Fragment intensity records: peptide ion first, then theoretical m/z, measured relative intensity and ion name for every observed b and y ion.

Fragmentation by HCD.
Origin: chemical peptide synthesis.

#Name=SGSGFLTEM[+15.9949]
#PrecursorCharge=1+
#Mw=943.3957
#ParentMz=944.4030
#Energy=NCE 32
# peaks
166.053; 10000 (y1)
289.114; 1400 (b4)
295.096; 5000 (y2)
396.144; 6899 (y3)
436.183; 7402 (b5)
509.228; 2800 (y4)
549.267; 2600 (b6)

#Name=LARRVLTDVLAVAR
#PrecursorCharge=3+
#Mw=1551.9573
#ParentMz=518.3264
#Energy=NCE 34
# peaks
175.119; 3125 (y1)
249.169; 625 (b4^2)
345.224; 1250 (y3)
416.262; 3125 (y4)
463.283; 10000 (b8^2)
512.817; 625 (b9^2)
529.346; 2500 (y5)
569.359; 625 (b10^2)
604.877; 1875 (b11^2)
628.414; 2500 (y6)
654.411; 1250 (b12^2)
689.930; 625 (b13^2)

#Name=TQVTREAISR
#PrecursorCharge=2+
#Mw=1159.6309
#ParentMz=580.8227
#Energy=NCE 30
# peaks
175.119; 10000 (y1)
230.114; 7998 (b2)
262.151; 900 (y2)
329.182; 800 (b3)
393.709; 600 (b7^2)
446.272; 3401 (y4)
466.270; 1600 (y8^2)
530.299; 900 (y9^2)
575.315; 1801 (y5)
586.331; 800 (b5)
715.373; 2800 (b6)
786.410; 800 (b7)
899.495; 5000 (b8)
986.527; 5698 (b9)

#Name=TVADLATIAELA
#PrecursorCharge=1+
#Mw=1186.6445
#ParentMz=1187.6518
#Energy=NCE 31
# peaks
201.123; 3901 (b2)
272.160; 1951 (b3)
387.187; 10000 (b4)
500.271; 8047 (b5)
571.309; 6831 (b6)
672.356; 8779 (b7)
785.440; 3901 (b8)
856.477; 3901 (b9)

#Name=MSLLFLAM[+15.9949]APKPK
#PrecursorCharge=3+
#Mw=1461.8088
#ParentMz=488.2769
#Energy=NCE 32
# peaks
147.113; 1100 (y1)
219.080; 4600 (b2)
235.160; 400 (y4^2)
244.166; 5698 (y2)
332.164; 2300 (b3)
344.197; 1100 (y6^2)
372.261; 900 (y3)
379.715; 2300 (y7^2)
436.257; 2500 (y8^2)
445.248; 400 (b4)
469.313; 6401 (y4)
509.791; 3999 (y9^2)
540.350; 4399 (y5)
566.333; 2600 (y10^2)
592.316; 700 (b5)
622.875; 800 (y11^2)
666.391; 1000 (y12^2)
687.386; 5098 (y6)
705.400; 300 (b6)
758.423; 10000 (y7)
776.438; 300 (b7)
871.507; 6099 (y8)
1018.575; 4099 (y9)
1131.659; 800 (y10)

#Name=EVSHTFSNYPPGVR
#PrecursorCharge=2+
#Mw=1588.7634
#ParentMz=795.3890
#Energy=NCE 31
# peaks
175.119; 1400 (y1)
229.118; 500 (b2)
274.187; 200 (y2)
316.150; 200 (b3)
331.209; 200 (y3)
428.262; 1700 (y4)
453.209; 1600 (b4)
525.314; 7798 (y5)
554.257; 1801 (b5)
637.817; 2500 (y11^2)
681.333; 2000 (y12^2)
688.378; 2100 (y6)
701.325; 400 (b6)
730.868; 200 (y13^2)
788.357; 300 (b7)
802.421; 1899 (y7)
889.453; 5400 (y8)
902.400; 500 (b8)
1036.521; 8799 (y9)
1065.464; 1000 (b9)
1137.569; 10000 (y10)
1162.516; 100 (b10)
1274.628; 900 (y11)
1361.660; 1100 (y12)

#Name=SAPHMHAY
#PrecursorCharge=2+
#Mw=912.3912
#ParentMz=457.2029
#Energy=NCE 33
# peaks
159.076; 3101 (b2)
182.081; 4500 (y1)
253.118; 2300 (y2)
329.642; 3501 (y5^2)
331.147; 1400 (b6^2)
366.666; 300 (b7^2)
378.168; 10000 (y6^2)
390.177; 4299 (y3)
393.188; 400 (b4)
413.687; 500 (y7^2)
521.218; 2600 (y4)
524.229; 800 (b5)
658.277; 3501 (y5)
661.287; 1000 (b6)
755.329; 3899 (y6)

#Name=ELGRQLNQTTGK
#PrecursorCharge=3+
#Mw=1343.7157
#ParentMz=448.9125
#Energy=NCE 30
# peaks
147.113; 2600 (y1)
204.134; 5601 (y2)
243.134; 400 (b2)
305.182; 6602 (y3)
406.230; 6401 (y4)
520.778; 200 (b9^2)
523.291; 200 (y9^2)
534.288; 3999 (y5)
551.802; 10000 (y10^2)
584.315; 600 (b5)
608.344; 2000 (y11^2)
648.331; 5601 (y6)
697.399; 800 (b6)
761.415; 800 (y7)
811.442; 400 (b7)

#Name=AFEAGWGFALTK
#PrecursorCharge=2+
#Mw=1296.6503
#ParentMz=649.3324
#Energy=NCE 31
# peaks
147.113; 1300 (y1)
219.113; 10000 (b2)
248.160; 2900 (y2)
348.155; 4199 (b3)
361.245; 1400 (y3)
419.193; 700 (b4)
432.282; 1700 (y4)
476.214; 400 (b5)
579.350; 1200 (y5)
636.372; 7002 (y6)
662.293; 200 (b6)
719.315; 200 (b7)
822.451; 3101 (y7)
866.383; 100 (b8)
879.472; 9102 (y8)
950.509; 8398 (y9)
1079.552; 6201 (y10)

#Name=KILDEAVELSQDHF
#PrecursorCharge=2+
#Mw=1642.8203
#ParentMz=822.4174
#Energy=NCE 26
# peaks
242.186; 4128 (b2)
303.145; 6349 (y2)
355.270; 3651 (b3)
418.172; 3016 (y3)
470.297; 5876 (b4)
546.231; 1905 (y4)
599.340; 2859 (b5)
633.263; 7302 (y5)
670.377; 3969 (b6)
739.878; 9364 (b13^2)
746.347; 6190 (y6)
769.445; 5240 (b7)
875.389; 10000 (y7)
898.488; 3810 (b8)
974.458; 6826 (y8)
1011.572; 3969 (b9)
1045.495; 6667 (y9)
1098.604; 1587 (b10)
1174.537; 6349 (y10)
1289.564; 3969 (y11)
1341.690; 3333 (b12)
1402.649; 8093 (y12)
1515.733; 1587 (y13)

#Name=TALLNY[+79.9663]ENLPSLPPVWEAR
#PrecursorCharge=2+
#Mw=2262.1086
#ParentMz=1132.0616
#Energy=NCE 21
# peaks
175.119; 200 (y1)
246.156; 200 (y2)
286.176; 200 (b3)
375.199; 300 (y3)
513.303; 100 (b5)
561.278; 600 (y4)
756.333; 300 (b6)
757.399; 300 (y6)
854.452; 10000 (y7)
885.375; 400 (b7)
932.935; 300 (y15^2)
967.536; 400 (y8)
989.477; 600 (y16^2)
999.418; 600 (b8)
1046.019; 300 (y17^2)
1054.568; 300 (y9)
1112.502; 5698 (b9)
1151.621; 9102 (y10)
1209.555; 200 (b10)
1264.705; 500 (y11)
1296.587; 200 (b11)
1378.748; 400 (y12)
1409.671; 3401 (b12)
1507.790; 400 (y13)
1702.845; 200 (b15)

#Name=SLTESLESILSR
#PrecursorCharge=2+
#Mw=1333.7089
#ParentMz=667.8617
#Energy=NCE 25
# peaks
175.119; 1000 (y1)
201.123; 7700 (b2)
262.151; 4299 (y2)
302.171; 3899 (b3)
375.235; 4199 (y3)
431.214; 1801 (b4)
452.759; 200 (y8^2)
488.319; 2000 (y4)
517.280; 200 (y9^2)
518.246; 1300 (b5)
567.804; 6499 (y10^2)
575.351; 6802 (y5)
624.346; 400 (y11^2)
631.330; 800 (b6)
704.394; 9902 (y6)
760.372; 700 (b7)
817.478; 4500 (y7)
847.404; 300 (b8)
904.510; 10000 (y8)
960.488; 200 (b9)
1033.552; 4399 (y9)
1073.573; 200 (b10)
1134.600; 6602 (y10)

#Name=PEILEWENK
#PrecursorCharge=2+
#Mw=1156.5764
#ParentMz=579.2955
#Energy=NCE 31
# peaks
147.113; 600 (y1)
227.103; 10000 (b2)
261.156; 2700 (y2)
340.187; 3799 (b3)
390.198; 1000 (y3)
453.271; 700 (b4)
576.278; 2900 (y4)
582.313; 1000 (b5)
705.320; 3000 (y5)
768.393; 400 (b6)
818.404; 4500 (y6)
897.435; 400 (b7)
931.488; 6299 (y7)
1060.531; 3501 (y8)

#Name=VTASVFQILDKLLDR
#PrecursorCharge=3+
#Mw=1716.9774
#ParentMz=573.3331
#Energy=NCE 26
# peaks
175.119; 300 (y1)
201.123; 1801 (b2)
359.193; 100 (b4)
403.230; 200 (y3)
516.314; 100 (y4)
557.335; 200 (y9^2)
630.869; 2000 (y10^2)
644.409; 500 (y5)
680.403; 1000 (y11^2)
723.919; 3101 (y12^2)
759.436; 10000 (y6)
809.962; 4099 (y14^2)
872.520; 400 (y7)
985.604; 200 (y8)
1113.663; 100 (y9)